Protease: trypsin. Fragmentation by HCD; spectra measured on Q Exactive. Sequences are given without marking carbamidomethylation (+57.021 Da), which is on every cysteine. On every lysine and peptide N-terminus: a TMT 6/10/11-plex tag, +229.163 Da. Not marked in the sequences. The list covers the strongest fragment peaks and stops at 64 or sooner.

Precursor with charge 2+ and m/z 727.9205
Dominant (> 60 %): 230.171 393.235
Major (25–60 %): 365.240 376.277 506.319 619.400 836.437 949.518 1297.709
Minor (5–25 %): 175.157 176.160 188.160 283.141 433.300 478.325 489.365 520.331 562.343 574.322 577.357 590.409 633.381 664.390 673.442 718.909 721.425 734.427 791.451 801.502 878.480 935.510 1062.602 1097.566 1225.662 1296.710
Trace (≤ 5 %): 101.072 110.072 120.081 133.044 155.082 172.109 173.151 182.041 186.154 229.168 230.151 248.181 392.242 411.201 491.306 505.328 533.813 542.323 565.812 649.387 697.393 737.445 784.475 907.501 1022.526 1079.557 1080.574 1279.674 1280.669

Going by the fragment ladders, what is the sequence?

The 2+ precursor ion, m/z 727.9205, has neutral mass 1453.826 Da.

The y series is read from the C-terminus and starts from water plus a proton (19.018):
y1 376.277: +357.259 = K(+229.16)
y3 619.400: +243.123 = tentatively R + S, order unknown
y4 734.427: +115.027 = D
y5 791.451: +57.024 = G
y6 878.480: +87.029 = S
y7 949.518: +71.038 = A
y8 1062.602: +113.084 = L/I
How far from the last y ion to MH+? 392.23 = Y with the terminal +229.16

With a proton (1.007) as the starting point, the b ladder from the N-terminus reads:
b1 393.235: +392.228 = Y with the terminal +229.16
b2 506.319: +113.084 = L/I
b3 577.357: +71.038 = A
b4 664.390: +87.033 = S
b6 836.437: +172.047 = tentatively D + G, order unknown
b8 1079.557: +243.120 = tentatively G + W, or R + S, order unknown
Last b -> MH+ - H2O (whole peptide): 357.27 = K(+229.16)

So far the sequence reads YLASGD[gap 243.120]K, with masses in place of the unread parts. L is written for L/I.

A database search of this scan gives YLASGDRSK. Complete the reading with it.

243.120: RS, 243.133 by calculation
Total: 1453.829 Da calculated, 1453.826 Da from the precursor.

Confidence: 0.90
Fragment assignments: 376.277 = y1, 619.400 = y3, 734.427 = y4, 791.451 = y5, 878.480 = y6, 949.518 = y7, 1062.602 = y8, 393.235 = b1, 506.319 = b2, 577.357 = b3, 664.390 = b4, 836.437 = b6, 1079.557 = b8, 365.240 = a1, 478.325 = a2, 718.909 = prec-H2O(2+)